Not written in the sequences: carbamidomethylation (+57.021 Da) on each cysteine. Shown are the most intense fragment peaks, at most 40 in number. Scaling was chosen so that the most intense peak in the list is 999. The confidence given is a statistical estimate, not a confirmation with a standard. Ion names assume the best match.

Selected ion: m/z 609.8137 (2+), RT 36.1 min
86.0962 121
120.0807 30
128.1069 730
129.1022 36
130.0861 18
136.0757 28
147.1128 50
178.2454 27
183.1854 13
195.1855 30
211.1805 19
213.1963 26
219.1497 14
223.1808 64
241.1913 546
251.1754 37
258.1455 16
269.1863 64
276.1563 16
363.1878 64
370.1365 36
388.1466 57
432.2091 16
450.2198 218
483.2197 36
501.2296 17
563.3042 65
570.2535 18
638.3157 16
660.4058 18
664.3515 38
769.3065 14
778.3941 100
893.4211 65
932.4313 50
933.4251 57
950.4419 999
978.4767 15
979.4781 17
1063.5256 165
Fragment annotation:
147.11 → y1 +K
276.16 → y2 +E
363.19 → y3 +S
450.22 → y4 +S
563.30 → y5 +I
664.35 → y6 +T
778.39 → y7 +N
893.42 → y8 +D
950.44 → y9 +G
1063.53 → y10 +I
269.19 → b2 +[+42.0106]-LI
129.10 → y1-H2O
130.09 → y1-NH3
258.15 → y2-H2O
432.21 → y4-H2O
932.43 → y9-H2O
933.43 → y9-NH3
251.18 → b2-H2O
638.32 → b6-H2O
128.11 → a1
241.19 → a2
388.15 → int(GDNT)
86.10 → imm(L/I)
Interpretation: [+42.0106]-LIGDNTISSEK (moderate, 75%)
Measured neutral mass: 1217.613 Da

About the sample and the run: Species sampled: Prevotella intermedia ATCC 25611 = DSM 20706. Sample conditions: strain: ATCC 25611. The digest was prepared with trypsin. Instrument = Orbitrap Fusion Lumos.